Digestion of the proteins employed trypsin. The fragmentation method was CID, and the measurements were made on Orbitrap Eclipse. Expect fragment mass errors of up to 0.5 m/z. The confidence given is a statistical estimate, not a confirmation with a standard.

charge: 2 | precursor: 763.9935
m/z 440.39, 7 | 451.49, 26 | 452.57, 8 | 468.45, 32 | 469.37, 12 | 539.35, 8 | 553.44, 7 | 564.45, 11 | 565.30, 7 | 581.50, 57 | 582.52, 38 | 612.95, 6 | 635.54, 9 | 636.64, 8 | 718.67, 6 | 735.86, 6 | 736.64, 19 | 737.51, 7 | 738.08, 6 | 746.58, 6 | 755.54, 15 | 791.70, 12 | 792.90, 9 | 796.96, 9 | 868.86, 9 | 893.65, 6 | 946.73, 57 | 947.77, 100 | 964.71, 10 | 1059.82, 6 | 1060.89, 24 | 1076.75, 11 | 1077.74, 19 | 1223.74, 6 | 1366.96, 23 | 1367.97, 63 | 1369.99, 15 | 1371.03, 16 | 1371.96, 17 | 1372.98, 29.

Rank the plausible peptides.
(+304.21)-YLPLTALK(+304.21) - 99%

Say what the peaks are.
451.49 is y1 | 564.45 is y2 | 635.54 is y3 | 736.64 is y4 | 946.73 is y6 | 1059.82 is y7 | 468.45 is b1 | 581.50 is b2 | 791.70 is b4 | 1076.75 is b7 | 718.67 is y4-H2O | 440.39 is a1 | 553.44 is a2 | 452.57 is y1 iso1 | 469.37 is b1 iso1 | 737.51 is y4 iso1

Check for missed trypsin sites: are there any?
No site was missed.

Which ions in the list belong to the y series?
y1, y2, y3, y4, y6 and y7.

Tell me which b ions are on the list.
b1, b2, b4 and b7.

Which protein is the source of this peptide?
Retinol dehydrogenase (Rdh8, D3Z6W3), residues 262 to 269.